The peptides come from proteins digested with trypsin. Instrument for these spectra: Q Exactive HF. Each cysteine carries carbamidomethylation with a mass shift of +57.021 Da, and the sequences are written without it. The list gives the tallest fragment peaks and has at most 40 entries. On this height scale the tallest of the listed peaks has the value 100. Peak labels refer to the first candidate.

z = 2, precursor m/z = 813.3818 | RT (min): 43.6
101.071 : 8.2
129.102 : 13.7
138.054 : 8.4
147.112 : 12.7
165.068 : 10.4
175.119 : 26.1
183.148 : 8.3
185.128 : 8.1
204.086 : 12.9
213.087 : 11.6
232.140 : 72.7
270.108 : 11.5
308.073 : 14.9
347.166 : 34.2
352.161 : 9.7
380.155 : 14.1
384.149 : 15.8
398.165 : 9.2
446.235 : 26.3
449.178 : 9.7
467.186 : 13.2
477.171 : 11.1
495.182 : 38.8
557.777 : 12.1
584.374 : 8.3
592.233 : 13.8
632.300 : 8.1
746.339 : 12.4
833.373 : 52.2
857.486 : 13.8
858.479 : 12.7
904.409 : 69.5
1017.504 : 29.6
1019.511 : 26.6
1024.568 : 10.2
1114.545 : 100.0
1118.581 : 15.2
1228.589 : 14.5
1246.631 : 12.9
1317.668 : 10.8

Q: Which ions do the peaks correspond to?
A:
| m/z | ion |
|---|---|
| 175.119 | y1 +R |
| 232.140 | y2 +G |
| 347.166 | y3 +N[Deamidated] |
| 446.235 | y4 +V |
| 632.300 | y6 +AD |
| 746.339 | y7 +N |
| 833.373 | y8 +S |
| 904.409 | y9 +A |
| 1114.545 | y11 +PI |
| 557.777 | y11++ |
| 1228.589 | y12 +N |
| 398.165 | b5 |
| 380.155 | b5-H2O |
| 495.182 | b6-NH3 |
| 592.233 | b7-NH3 |
| 101.071 | a2 |
| 185.128 | IA internal |
| 213.087 | PD internal |
| 270.108 | GPD internal |
| 384.149 | GPDN internal |

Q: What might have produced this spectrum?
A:
1. GAGPDNPIASNADVN[Deamidated]GR, probability 0.99

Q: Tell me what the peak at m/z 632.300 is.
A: The ion y6 gives the peak at m/z 632.300; it corresponds to the last 6 residues (ADVNGR), charge 1+.

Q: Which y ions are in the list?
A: y1, y2, y3, y4, y6, y7, y8, y9, y11 and y12.

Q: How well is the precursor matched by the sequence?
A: Expected m/z 813.3793; deviation +3.0 ppm.

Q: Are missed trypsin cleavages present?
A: None were missed.